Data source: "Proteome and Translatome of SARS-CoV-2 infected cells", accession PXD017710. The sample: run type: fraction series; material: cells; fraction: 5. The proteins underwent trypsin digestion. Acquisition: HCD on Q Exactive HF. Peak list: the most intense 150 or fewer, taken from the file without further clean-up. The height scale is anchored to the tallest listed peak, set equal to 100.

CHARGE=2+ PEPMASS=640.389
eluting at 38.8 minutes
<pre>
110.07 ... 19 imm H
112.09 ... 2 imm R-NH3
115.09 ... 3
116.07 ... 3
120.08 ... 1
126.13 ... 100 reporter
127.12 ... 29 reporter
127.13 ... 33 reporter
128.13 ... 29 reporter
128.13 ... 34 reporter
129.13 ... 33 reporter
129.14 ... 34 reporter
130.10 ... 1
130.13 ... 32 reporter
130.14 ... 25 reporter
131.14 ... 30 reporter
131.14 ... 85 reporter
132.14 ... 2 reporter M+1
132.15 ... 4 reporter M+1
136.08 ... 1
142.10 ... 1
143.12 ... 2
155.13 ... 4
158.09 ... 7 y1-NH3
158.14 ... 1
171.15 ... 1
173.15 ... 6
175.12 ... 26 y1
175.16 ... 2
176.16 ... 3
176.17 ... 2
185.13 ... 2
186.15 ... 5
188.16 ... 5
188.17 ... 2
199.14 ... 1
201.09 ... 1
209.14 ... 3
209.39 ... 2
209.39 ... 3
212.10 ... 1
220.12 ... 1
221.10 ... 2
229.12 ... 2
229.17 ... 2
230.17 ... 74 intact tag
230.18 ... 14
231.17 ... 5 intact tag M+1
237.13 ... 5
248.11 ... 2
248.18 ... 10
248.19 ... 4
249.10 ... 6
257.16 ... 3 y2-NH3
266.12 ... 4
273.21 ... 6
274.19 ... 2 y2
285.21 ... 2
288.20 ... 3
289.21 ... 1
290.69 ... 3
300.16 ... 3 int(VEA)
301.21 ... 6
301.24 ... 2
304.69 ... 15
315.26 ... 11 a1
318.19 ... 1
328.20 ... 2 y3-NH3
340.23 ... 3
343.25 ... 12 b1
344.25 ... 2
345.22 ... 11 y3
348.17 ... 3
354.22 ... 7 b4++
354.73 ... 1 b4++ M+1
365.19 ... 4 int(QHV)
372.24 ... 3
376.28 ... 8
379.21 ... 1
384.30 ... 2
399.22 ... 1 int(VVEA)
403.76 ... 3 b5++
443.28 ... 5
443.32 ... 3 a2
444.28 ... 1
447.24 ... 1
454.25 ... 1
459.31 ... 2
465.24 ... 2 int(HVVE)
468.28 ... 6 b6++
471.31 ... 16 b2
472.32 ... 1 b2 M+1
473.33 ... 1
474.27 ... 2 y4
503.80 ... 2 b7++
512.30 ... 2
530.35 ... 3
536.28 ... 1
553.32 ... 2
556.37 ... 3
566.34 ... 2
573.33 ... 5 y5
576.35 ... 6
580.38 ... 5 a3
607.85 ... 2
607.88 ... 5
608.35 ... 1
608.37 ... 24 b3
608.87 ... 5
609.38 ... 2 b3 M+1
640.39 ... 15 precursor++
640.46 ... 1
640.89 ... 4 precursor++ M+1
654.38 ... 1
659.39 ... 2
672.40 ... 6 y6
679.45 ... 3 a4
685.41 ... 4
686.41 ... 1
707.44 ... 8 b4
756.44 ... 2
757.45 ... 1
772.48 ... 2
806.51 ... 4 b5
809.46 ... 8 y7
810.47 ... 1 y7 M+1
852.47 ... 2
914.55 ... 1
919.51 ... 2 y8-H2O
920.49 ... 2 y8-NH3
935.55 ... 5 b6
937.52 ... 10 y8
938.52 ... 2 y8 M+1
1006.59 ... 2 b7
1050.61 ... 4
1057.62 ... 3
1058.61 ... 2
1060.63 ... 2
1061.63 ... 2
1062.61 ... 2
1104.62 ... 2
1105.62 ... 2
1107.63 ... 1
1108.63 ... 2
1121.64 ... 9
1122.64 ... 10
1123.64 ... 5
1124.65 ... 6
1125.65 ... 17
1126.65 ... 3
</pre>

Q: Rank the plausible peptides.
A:
- (tmt)-IQHVVEAVR: near certain, 99%

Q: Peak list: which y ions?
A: y1, y2, y3, y4, y5, y6, y7 and y8.

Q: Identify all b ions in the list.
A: b1, b2, b3, b4, b5, b6 and b7.